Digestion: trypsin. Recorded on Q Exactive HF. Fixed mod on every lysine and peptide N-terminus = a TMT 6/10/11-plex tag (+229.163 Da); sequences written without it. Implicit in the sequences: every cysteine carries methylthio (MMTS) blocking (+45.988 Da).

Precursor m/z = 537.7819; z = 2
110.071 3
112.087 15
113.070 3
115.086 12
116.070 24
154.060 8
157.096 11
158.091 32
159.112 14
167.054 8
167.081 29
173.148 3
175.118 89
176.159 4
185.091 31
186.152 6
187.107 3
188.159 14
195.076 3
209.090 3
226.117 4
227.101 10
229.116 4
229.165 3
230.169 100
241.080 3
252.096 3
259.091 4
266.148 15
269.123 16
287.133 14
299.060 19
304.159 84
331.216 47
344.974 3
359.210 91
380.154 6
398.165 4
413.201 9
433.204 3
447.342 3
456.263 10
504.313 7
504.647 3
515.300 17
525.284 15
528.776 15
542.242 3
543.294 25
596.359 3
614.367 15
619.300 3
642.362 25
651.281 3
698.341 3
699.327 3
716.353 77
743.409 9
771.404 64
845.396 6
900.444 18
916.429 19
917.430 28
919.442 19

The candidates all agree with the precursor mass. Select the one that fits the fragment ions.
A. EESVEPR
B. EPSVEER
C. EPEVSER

Answer: B

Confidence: very likely
Annotation: 112.087 immonium R-NH3; 157.096 internal-PS-CO; 158.091 y1-NH3+; 159.112 internal-SV-CO; 167.081 internal-PS-H2O; 175.118 y1+; 185.091 internal-PS; 187.107 internal-SV; 229.116 internal-VE; 230.169 whole tag; 241.080 internal-EE-H2O; 259.091 internal-EE; 287.133 y2-NH3+; 304.159 y2+; 331.216 a1+; 359.210 b1+; 413.201 internal-PSVE; 433.204 y3+; 456.263 b2+; 515.300 a3+; 525.284 b3-H2O+; 528.776 precursor-H2O++; 542.242 internal-PSVEE; 543.294 b3+; 614.367 a4+; 619.300 y5+; 642.362 b4+; 698.341 y6-H2O+; 699.327 y6-NH3+; 716.353 y6+; 743.409 a5+; 771.404 b5+; 900.444 b6+